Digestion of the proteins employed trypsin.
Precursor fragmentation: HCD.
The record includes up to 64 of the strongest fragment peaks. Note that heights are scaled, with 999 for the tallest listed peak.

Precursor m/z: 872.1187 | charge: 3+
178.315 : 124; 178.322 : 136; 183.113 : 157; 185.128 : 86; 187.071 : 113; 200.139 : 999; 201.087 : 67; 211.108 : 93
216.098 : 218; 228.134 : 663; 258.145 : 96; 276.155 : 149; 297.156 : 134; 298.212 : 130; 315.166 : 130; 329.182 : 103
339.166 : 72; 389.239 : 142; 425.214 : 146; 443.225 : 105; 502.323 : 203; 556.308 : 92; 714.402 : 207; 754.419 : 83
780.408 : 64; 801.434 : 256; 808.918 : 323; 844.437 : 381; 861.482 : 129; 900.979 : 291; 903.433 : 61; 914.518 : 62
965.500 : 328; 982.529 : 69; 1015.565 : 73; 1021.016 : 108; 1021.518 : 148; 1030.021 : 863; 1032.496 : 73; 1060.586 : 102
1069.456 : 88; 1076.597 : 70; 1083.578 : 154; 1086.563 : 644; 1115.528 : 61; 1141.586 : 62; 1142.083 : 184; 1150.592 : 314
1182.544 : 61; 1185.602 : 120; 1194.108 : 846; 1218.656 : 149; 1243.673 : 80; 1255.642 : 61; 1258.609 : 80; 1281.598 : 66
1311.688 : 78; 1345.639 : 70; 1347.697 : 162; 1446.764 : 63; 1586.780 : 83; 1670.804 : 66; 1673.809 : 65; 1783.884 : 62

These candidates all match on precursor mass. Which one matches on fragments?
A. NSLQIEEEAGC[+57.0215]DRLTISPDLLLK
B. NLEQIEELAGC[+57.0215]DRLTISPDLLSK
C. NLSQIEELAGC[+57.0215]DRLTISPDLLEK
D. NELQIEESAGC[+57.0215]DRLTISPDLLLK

The answer is C. Matched b and y ion counts: 8 for A, 2 for B, 20 for C and 0 for D.

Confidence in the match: 0.99
Identified fragments: 200.139 a2, 1030.021 y18^2, 1194.108 y21^2, 228.134 b2, 1086.563 y19^2, 844.437 y15^2, 965.500 y17^2, 808.918 y14^2, 1150.592 y20^2, 900.979 y16^2, 801.434 y7, 216.098 internal SQ, 714.402 y6, 502.323 y4, 1142.083 y20-NH3^2, 276.155 y2, 1021.518 y18-H2O^2+i, 425.214 b4-H2O, 389.239 y3, 297.156 b3-H2O, 315.166 b3, 1185.602 y21-NH3^2, 1021.016 y18-H2O^2, 443.225 b4, 329.182 internal LSQ, 258.145 y2-H2O, 211.108 b2-NH3, 556.308 b5, 185.128 internal LA, 1015.565 y9, 780.408 y13^2, 1141.586 y20-H2O^2, 914.518 y8